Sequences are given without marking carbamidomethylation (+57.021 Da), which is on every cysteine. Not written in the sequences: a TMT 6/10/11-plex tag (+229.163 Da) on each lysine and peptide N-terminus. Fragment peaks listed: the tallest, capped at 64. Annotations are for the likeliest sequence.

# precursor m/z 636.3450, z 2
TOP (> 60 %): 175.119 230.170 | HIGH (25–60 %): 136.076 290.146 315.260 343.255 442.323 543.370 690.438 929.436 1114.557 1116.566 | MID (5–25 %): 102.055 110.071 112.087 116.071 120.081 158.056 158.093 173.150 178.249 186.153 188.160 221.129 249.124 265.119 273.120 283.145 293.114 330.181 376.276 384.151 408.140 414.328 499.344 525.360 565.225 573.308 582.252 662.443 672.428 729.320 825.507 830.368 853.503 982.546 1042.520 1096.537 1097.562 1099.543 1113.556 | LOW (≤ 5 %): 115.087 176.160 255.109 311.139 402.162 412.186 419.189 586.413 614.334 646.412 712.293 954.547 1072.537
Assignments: [(175.119, "y1"), (290.146, "y2"), (419.189, "y3"), (582.252, "y4"), (729.320, "y5"), (830.368, "y6"), (929.436, "y7"), (343.255, "b1"), (442.323, "b2"), (543.370, "b3"), (690.438, "b4"), (853.503, "b5"), (982.546, "b6"), (1097.562, "b7"), (158.093, "y1-NH3"), (273.120, "y2-NH3"), (402.162, "y3-NH3"), (565.225, "y4-NH3"), (712.293, "y5-NH3"), (525.360, "b3-H2O"), (672.428, "b4-H2O"), (315.260, "a1"), (414.328, "a2"), (662.443, "a4"), (825.507, "a5"), (954.547, "a6"), (221.129, "internal TF-CO"), (249.124, "internal TF"), (265.119, "internal YE-CO"), (283.145, "internal FY-CO"), (293.114, "internal YE"), (311.139, "internal FY"), (408.140, "internal YED"), (412.186, "internal TFY"), (102.055, "immonium E"), (112.087, "immonium R-NH3"), (120.081, "immonium F"), (136.076, "immonium Y"), (230.170, "cleaved tag")]
First choice: LVTFYEDR [0.99]
Mods: only the fixed ones | Elemental formula: C56[13C]4H91N12[15N]O17 | Error: -0.5 ppm | Cleavages seen: 7 of 7 | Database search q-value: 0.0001 | Taxon: Homo sapiens | Residues whose order the peaks leave open: none

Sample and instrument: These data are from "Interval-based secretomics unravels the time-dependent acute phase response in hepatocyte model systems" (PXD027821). The biological material was derived from Homo sapiens. Digest: trypsin. The peptides were measured on Q Exactive.